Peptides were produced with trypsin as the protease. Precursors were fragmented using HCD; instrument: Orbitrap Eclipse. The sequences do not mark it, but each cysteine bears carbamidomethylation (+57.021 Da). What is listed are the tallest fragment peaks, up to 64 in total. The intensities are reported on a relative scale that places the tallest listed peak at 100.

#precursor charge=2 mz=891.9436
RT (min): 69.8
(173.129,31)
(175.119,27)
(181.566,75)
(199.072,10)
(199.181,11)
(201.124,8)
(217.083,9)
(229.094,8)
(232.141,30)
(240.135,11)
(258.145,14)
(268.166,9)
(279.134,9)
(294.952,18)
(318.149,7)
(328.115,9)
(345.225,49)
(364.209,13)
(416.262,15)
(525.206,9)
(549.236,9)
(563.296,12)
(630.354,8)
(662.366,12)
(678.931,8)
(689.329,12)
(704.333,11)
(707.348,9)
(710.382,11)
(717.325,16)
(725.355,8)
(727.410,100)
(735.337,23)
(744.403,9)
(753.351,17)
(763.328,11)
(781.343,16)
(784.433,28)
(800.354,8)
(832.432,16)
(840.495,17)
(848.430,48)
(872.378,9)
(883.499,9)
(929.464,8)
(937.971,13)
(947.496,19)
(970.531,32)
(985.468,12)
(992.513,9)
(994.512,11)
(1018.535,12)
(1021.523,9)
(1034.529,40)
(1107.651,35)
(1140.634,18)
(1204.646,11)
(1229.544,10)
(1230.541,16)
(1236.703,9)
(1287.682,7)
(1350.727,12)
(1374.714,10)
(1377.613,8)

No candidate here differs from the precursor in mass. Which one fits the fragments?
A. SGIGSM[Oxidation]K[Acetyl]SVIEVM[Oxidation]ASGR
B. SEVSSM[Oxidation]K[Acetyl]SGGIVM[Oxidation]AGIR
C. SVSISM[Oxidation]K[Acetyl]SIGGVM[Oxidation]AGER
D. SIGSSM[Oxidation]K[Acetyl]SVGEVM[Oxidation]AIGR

Best fit: D

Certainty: near certain, 99%
Marked peaks:
| m/z | ion |
|---|---|
| 727.41 | y7-CH4SO |
| 345.23 | y3 |
| 848.43 | y8 |
| 1034.53 | y10 |
| 970.53 | y10-CH4SO |
| 173.13 | a2 |
| 232.14 | y2 |
| 784.43 | y8-CH4SO |
| 175.12 | y1 |
| 947.50 | y9 |
| 1140.63 | y11-CH4SO |
| 416.26 | y4 |
| 258.15 | b3 |
| 563.30 | y5 |
| 662.37 | y6 |
| 240.14 | b3-H2O |
| 1204.65 | y11 |
| 1374.71 | y13-CH4SO |
| 883.50 | y9-CH4SO |
| 201.12 | b2 |
| 1287.68 | y12-CH4SO |
| 318.15 | VM[Oxidation]A internal |